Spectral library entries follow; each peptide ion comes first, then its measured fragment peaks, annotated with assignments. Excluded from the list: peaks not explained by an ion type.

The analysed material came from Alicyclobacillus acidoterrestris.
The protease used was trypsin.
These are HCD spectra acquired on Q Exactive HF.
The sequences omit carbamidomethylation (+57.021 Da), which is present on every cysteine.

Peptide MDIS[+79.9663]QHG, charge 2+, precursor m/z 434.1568
Mz 104.0528 Int 83.89 = imm M
Mz 110.0713 Int 28.93 = imm H
Mz 213.0982 Int 81.15 = y2
Mz 219.0795 Int 30.25 = a2
Mz 247.0744 Int 35.06 = b2
Mz 324.1303 Int 20.08 = y3-NH3
Mz 341.1552 Int 10.30 = y3
Mz 410.1779 Int 64.45 = y4-H3PO4
Mz 508.1548 Int 10.70 = y4
Mz 523.2624 Int 66.50 = y5-H3PO4
Mz 638.2892 Int 100.00 = y6-H3PO4
Chance of being right: 0.99

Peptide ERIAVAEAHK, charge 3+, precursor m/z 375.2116
Mz 110.0712 Int 73.83 = imm H
Mz 129.1021 Int 31.35 = y1-H2O
Mz 130.0860 Int 21.52 = y1-NH3
Mz 147.1127 Int 17.02 = y1
Mz 209.1031 Int 17.71 = int AH
Mz 266.1606 Int 27.76 = y2-H2O
Mz 268.1399 Int 8.06 = b2-H2O
Mz 269.1242 Int 27.86 = b2-NH3
Mz 284.1711 Int 35.79 = y2
Mz 286.1505 Int 46.48 = b2
Mz 338.1451 Int 9.73 = int EAH
Mz 355.2079 Int 20.98 = y3
Mz 371.2391 Int 14.50 = a3
Mz 381.2237 Int 9.41 = b3-H2O
Mz 399.2339 Int 29.22 = b3
Mz 409.1818 Int 10.66 = int AEAH
Mz 442.2767 Int 37.55 = a4
Mz 452.2613 Int 9.70 = b4-H2O
Mz 466.2391 Int 9.25 = y4-H2O
Mz 470.2714 Int 100.00 = b4
Mz 484.2521 Int 19.15 = y4
Mz 541.3460 Int 26.37 = a5
Mz 555.2875 Int 33.42 = y5
Mz 569.3402 Int 27.61 = b5
Chance of being right: 0.99